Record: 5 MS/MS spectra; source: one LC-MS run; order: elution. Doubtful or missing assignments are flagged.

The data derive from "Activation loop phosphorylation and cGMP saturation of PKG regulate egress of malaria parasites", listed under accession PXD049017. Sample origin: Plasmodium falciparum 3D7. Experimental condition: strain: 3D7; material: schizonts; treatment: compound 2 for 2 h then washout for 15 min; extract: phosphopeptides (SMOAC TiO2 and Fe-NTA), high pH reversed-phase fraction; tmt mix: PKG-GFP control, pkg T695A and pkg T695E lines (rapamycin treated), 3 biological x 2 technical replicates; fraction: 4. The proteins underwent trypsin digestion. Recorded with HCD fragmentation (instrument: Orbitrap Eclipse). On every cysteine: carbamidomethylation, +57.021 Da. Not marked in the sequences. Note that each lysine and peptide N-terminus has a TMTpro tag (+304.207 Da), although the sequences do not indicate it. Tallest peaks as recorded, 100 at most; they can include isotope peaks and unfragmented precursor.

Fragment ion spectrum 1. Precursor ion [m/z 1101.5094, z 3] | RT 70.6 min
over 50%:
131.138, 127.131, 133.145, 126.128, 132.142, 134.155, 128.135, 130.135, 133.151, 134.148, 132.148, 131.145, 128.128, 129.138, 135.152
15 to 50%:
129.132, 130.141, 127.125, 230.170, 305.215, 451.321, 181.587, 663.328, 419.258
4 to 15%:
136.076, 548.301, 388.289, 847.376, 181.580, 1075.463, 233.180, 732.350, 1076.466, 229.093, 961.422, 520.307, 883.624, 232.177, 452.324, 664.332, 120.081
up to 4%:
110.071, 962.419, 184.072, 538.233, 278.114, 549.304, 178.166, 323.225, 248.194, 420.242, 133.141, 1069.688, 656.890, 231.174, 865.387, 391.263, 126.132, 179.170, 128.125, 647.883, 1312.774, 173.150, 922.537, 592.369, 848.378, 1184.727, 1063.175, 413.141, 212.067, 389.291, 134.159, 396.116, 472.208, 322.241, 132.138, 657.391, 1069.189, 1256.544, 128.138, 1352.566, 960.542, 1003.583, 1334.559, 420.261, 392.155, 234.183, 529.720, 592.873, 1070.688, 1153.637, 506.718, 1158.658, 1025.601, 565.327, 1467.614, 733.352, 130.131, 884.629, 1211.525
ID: NEDS(+79.97)DNNYNNFYDENGEKK isolated at M+1
How sure: 98%
Alternative assignments: nothing close
Fragment matches:
120.081  imm F
126.128  reporter
126.132  reporter
127.125  reporter
127.131  reporter
128.125  reporter
128.128  reporter
128.135  reporter
128.138  reporter
129.132  reporter
129.138  reporter
130.131  reporter
130.135  reporter
130.141  reporter
131.138  reporter
131.145  reporter
132.138  reporter
132.142  reporter
132.148  reporter
133.141  reporter
133.145  reporter
133.151  reporter
134.148  reporter
134.155  reporter
134.159  reporter
135.152  reporter
136.076  imm Y
305.215  cleaved tag
391.263  a1
392.155  int(NNY)
419.258  b1
420.261  b1 iso1
451.321  y1
452.324  y1 iso1
520.307  a2
548.301  b2
549.304  b2 iso1
592.369  y5^2
592.873  y5^2 iso1
647.883  y6-H2O^2
656.890  y6^2
657.391  y6^2 iso1
663.328  b3
664.332  b3 iso1
732.350  b4-H3PO4
733.352  b4-H3PO4 iso1
847.376  b5-H3PO4
848.378  b5-H3PO4 iso1
883.624  y2
884.629  y2 iso1
961.422  b6-H3PO4
962.419  b6-H3PO4 iso1
1075.463  b7-H3PO4
1076.466  b7-H3PO4 iso1
1312.774  y6
1352.566  b9-H3PO4

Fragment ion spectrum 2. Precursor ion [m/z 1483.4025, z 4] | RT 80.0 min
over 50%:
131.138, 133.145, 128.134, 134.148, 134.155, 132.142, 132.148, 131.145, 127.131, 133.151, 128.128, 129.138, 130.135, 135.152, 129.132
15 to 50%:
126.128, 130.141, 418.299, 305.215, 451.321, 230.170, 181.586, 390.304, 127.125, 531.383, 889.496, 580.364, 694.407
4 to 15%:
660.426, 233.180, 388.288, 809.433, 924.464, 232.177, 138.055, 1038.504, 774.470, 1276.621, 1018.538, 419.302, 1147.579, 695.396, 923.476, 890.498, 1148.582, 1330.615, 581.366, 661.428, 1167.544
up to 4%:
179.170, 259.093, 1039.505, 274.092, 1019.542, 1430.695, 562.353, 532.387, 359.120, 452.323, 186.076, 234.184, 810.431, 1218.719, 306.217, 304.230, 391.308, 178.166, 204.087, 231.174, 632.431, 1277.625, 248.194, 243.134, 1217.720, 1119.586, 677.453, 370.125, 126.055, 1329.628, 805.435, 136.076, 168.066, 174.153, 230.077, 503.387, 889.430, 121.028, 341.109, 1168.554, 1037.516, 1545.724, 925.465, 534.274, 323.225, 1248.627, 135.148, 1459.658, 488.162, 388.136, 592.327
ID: ILENDEEEAT(+79.97)DDNEEKNEEEKNDDNEEEEEYENNDNEK isolated at M+2
How sure: 75%
Alternative assignments: ILENDEEEATDDNEEKNEEEKNDDNEEEEEY(+79.97)EN(+0.98)NDNEK isolated at M+1 (prob. 15%); ILENDEEEATDDNEEKNEEEKNDDNEEEEEY(+79.97)ENN(+0.98)DNEK isolated at M+1 (prob. 10%)
Fragment matches for the first candidate:
126.128  reporter
127.125  reporter
127.131  reporter
128.128  reporter
128.134  reporter
129.132  reporter
129.138  reporter
130.135  reporter
130.141  reporter
131.138  reporter
131.145  reporter
132.142  reporter
132.148  reporter
133.145  reporter
133.151  reporter
134.148  reporter
134.155  reporter
135.148  reporter
135.152  reporter
136.076  imm Y
230.077  int(ND)
243.134  int(LE)
259.093  int(EE)
305.215  cleaved tag
306.217  cleaved tag iso1
341.109  int(END-H2O)
359.120  int(END)
370.125  int(EEE-H2O)
388.136  int(EEE)
390.304  a1
391.308  a1 iso1
418.299  b1
419.302  b1 iso1
451.321  y1
452.323  y1 iso1
488.162  int(ENDE)
503.387  a2
531.383  b2
532.387  b2 iso1
562.353  y2-H2O
580.364  y2
581.366  y2 iso1
632.431  a3
660.426  b3
661.428  b3 iso1
694.407  y3
774.470  b4
805.435  int(NEEK)
809.433  y4
810.431  y4 iso1
889.496  b5
890.498  b5 iso1
923.476  y5
1018.538  b6
1019.542  b6 iso1
1037.516  y6
1119.586  a7
1147.579  b7
1148.582  b7 iso1
1248.627  a8
1276.621  b8
1277.625  b8 iso1
1329.628  y8
1430.695  b10-H3PO4
1545.724  b11-H3PO4

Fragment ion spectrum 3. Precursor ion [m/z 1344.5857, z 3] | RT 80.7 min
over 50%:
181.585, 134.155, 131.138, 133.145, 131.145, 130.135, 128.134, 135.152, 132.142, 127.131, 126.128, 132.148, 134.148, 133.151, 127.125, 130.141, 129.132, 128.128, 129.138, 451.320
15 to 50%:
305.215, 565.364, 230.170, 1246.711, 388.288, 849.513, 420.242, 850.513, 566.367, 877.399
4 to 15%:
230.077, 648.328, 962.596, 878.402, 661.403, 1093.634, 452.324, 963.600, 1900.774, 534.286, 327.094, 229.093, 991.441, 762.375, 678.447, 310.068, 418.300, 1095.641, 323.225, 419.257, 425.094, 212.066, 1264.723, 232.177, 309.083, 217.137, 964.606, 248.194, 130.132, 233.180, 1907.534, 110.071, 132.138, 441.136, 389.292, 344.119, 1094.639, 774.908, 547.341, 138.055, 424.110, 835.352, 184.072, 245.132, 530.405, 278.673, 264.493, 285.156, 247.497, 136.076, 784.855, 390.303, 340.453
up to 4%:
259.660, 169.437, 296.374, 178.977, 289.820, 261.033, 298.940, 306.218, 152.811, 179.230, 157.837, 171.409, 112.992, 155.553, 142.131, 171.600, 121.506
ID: DNNNDNNNDNNDDNNDDDNNDNIMLGNINK isolated at M+3
How sure: 70%
Alternative assignments: something unlisted (prob. 30%)
Fragment matches:
126.128  reporter
127.125  reporter
127.131  reporter
128.128  reporter
128.134  reporter
129.132  reporter
129.138  reporter
130.132  reporter
130.135  reporter
130.141  reporter
131.138  reporter
131.145  reporter
132.138  reporter
132.142  reporter
132.148  reporter
133.145  reporter
133.151  reporter
134.148  reporter
134.155  reporter
135.152  reporter
285.156  int(LGN)
305.215  cleaved tag
306.218  cleaved tag iso1
344.119  int(NND)
420.242  b1
451.320  y1
452.324  y1 iso1
534.286  b2
565.364  y2
566.367  y2 iso1
648.328  b3
678.447  y3
762.375  b4
849.513  y5
850.513  y5 iso1
877.399  b5
878.402  b5 iso1
962.596  y6
963.600  y6 iso1
964.606  y6 iso2
991.441  b6
1093.634  y7
1094.639  y7 iso1
1095.641  y7 iso2

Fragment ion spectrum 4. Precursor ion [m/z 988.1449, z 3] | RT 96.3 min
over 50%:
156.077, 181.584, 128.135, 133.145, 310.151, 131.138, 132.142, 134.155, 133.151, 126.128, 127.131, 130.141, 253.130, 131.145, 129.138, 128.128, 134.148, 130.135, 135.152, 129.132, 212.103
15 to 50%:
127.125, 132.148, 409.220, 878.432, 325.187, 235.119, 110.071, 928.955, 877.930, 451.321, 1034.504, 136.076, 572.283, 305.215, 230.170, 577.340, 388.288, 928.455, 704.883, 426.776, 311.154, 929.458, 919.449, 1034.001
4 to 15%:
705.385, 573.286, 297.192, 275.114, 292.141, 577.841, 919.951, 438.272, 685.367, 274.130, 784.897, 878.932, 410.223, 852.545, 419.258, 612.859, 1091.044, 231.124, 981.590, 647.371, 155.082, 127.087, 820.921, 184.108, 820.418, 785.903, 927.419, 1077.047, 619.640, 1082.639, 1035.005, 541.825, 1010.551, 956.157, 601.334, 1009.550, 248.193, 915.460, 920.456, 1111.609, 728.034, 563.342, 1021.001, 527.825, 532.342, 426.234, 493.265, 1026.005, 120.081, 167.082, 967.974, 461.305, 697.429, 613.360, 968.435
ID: KDETAAS(+79.97)DCADTPNILYVGPH
How sure: 99%
Alternative assignments: nothing close
Fragment matches:
110.071  imm H
126.128  reporter
127.087  int(GP-CO)
127.125  reporter
127.131  reporter
128.128  reporter
128.135  reporter
129.132  reporter
129.138  reporter
130.135  reporter
130.141  reporter
131.138  reporter
131.145  reporter
132.142  reporter
132.148  reporter
133.145  reporter
133.151  reporter
134.148  reporter
134.155  reporter
135.152  reporter
136.076  imm Y
155.082  int(GP)
156.077  y1
184.108  int(PN-CO)
212.103  int(PN)
235.119  y2-H2O
253.130  y2
292.141  y3-H2O
305.215  cleaved tag
310.151  y3
311.154  y3 iso1
325.187  int(PNI)
409.220  y4
410.223  y4 iso1
426.234  int(TPNI)
426.776  b2^2
438.272  int(PNIL)
541.825  b4^2
572.283  y5
573.286  y5 iso1
577.340  b5^2
577.841  b5^2 iso1
601.334  int(PNILY)
612.859  b6^2
613.360  b6^2 iso1
647.371  b7-H3PO4^2
685.367  y6
704.883  b8-H3PO4^2
705.385  b8-H3PO4^2 iso1
784.897  b9-H3PO4^2
820.418  b10-H3PO4^2
820.921  b10-H3PO4^2 iso1
852.545  b2
877.930  b11-H3PO4^2
878.432  b11-H3PO4^2 iso1
878.932  b11-H3PO4^2 iso2
928.455  b12-H3PO4^2
928.955  b12-H3PO4^2 iso1
929.458  b12-H3PO4^2 iso2
968.435  b12-H2O^2
981.590  b3
1009.550  y9
1010.551  y9 iso1
1034.001  b14-H3PO4^2
1034.504  b14-H3PO4^2 iso1
1035.005  b14-H3PO4^2 iso2
1082.639  b4

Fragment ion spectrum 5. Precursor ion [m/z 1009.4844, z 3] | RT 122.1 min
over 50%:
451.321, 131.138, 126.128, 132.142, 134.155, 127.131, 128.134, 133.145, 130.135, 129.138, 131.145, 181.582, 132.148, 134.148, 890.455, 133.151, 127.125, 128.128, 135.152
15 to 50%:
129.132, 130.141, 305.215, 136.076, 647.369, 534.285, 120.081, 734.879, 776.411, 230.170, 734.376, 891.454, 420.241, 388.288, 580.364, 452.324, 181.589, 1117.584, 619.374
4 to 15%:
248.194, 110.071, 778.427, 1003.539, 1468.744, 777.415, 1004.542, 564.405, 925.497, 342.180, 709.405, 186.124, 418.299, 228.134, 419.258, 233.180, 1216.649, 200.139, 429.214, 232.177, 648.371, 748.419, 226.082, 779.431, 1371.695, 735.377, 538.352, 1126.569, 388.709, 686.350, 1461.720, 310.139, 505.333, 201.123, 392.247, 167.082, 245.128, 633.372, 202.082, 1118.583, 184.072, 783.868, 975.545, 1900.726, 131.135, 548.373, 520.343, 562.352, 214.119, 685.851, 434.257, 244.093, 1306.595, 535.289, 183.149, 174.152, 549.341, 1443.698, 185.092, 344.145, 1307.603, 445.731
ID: DNLENINVEDPPFSNFS(+79.97)EEK isolated at M+1
How sure: 98%
Alternative assignments: nothing close
Fragment matches:
120.081  imm F
126.128  reporter
127.125  reporter
127.131  reporter
128.128  reporter
128.134  reporter
129.132  reporter
129.138  reporter
130.135  reporter
130.141  reporter
131.135  reporter
131.138  reporter
131.145  reporter
132.142  reporter
132.148  reporter
133.145  reporter
133.151  reporter
134.148  reporter
134.155  reporter
135.152  reporter
184.072  int(SN-H2O)
186.124  int(NV-CO)
200.139  int(NL-CO)
202.082  int(SN)
214.119  int(NV)
226.082  int(EN-H2O)
228.134  int(NL)
244.093  int(EN)
245.128  int(PF)
305.215  cleaved tag
310.139  int(DPP)
342.180  int(NIN)
344.145  int(VED)
392.247  a1
420.241  b1
429.214  int(PPFS)
451.321  y1
452.324  y1 iso1
534.285  b2
535.289  b2 iso1
562.352  y2-H2O
580.364  y2
619.374  a3
647.369  b3
648.371  b3 iso1
685.851  y9-H3PO4^2
686.350  y9-H3PO4^2 iso1
709.405  y3
734.376  y10-H3PO4^2
734.879  y10-H3PO4^2 iso1
735.377  y10-H3PO4^2 iso2
748.419  a4
776.411  b4
777.415  b4 iso1
778.427  y4-H3PO4
779.431  y4-H3PO4 iso1
890.455  b5
891.454  b5 iso1
925.497  y5-H3PO4
975.545  a6
1003.539  b6
1004.542  b6 iso1
1117.584  b7
1118.583  b7 iso1
1126.569  y7-H3PO4
1216.649  b8
1443.698  b10-NH3